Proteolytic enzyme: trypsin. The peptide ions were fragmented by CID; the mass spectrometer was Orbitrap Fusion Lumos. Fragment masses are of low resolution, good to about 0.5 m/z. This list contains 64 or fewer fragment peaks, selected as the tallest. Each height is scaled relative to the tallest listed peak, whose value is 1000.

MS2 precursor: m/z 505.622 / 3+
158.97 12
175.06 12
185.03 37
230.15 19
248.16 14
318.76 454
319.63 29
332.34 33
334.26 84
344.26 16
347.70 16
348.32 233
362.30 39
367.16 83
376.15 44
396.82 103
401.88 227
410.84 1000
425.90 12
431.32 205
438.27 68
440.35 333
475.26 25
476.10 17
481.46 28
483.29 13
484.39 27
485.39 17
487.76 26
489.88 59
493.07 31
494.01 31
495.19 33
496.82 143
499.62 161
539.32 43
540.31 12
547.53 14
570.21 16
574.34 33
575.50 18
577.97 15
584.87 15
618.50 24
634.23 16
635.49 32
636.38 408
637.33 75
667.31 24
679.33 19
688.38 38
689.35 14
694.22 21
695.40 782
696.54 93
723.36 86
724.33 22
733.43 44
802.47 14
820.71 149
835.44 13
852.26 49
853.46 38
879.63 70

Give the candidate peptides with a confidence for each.
(tmt)-AHAWPSPYK(tmt)
How sure: 99%

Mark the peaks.
318.76 = y3^2, 348.32 = b4^2, 362.30 = y4^2, 376.15 = y1, 396.82 = b5^2, 401.88 = y5-18^2, 410.84 = y5^2, 431.32 = b6-18^2, 438.27 = b2, 440.35 = b6^2, 499.62 = prec-18^3, 636.38 = y3, 637.33 = y3 iso1, 695.40 = b4, 696.54 = b4 iso1, 723.36 = y4, 724.33 = y4 iso1